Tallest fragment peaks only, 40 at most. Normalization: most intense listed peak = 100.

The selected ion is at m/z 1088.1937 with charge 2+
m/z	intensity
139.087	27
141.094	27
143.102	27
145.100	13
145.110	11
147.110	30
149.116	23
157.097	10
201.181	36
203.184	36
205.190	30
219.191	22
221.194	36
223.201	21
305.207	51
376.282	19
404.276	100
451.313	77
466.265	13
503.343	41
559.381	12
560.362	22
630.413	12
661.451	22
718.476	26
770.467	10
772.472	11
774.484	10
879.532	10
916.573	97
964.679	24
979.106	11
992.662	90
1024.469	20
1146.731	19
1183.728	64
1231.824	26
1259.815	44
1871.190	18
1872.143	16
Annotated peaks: int VG (157.097), intact tag (305.207), a1 (376.282), b1 (404.276), y1 (451.313), b2 (503.343), b3 (560.362), b7²⁺ (630.413), y3 (661.451), y4 (718.476), y6 (916.573), b4 (992.662), b6 (1146.731), y9 (1183.728), a7 (1231.824), b7 (1259.815)
Interpretation: [iTRAQ8plex]-VVGK[iTRAQ8plex]PGIPTGPIK[iTRAQ8plex]
Confidence in the match: 0.99
Close rivals: none
Mods: an iTRAQ 8-plex tag on the N-terminus, an iTRAQ 8-plex tag on K4 and an iTRAQ 8-plex tag on K13; Molecular formula: C80[13C]21H175N24[15N]3O24; Monoisotopic mass: 2174.3919 Da; Intensity explained: 59%; Bond coverage: 9 of 12; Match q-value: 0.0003; Order not fixed by the main ion series: P5-G6, P8-T9, P11-I12

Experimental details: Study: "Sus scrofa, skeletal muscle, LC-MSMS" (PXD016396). The sample was obtained from Sus scrofa domesticus. Proteins were subjected to digestion with trypsin. The spectra come from Orbitrap Fusion, and fragmentation was by HCD.